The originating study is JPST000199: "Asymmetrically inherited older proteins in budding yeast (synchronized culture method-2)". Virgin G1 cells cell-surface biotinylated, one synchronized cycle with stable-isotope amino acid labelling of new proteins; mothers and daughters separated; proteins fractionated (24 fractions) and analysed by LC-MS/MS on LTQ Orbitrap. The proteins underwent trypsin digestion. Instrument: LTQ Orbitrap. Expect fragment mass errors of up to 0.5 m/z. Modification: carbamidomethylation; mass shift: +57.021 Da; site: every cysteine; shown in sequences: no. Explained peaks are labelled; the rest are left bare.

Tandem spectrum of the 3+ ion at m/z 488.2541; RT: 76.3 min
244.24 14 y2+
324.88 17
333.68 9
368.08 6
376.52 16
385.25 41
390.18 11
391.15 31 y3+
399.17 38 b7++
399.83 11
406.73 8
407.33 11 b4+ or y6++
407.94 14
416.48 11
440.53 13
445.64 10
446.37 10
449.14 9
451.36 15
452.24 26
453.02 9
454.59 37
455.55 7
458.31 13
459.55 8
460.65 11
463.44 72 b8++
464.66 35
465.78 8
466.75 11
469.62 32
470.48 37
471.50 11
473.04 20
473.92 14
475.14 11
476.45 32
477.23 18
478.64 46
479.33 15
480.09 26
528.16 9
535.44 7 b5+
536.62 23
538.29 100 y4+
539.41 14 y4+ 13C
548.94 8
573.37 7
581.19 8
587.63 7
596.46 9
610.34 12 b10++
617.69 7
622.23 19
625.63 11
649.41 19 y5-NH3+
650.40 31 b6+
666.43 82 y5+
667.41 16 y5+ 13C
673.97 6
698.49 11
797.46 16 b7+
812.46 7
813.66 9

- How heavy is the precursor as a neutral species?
  Using (m/z − 1.00728) × 3, the mass is 1461.740 Da.

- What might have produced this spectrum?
  VIHGQDFQFFPK (very strong, 99%)

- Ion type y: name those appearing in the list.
  y2, y3, y4 and y5.

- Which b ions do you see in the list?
  b5, b6, b7, b8 and b10.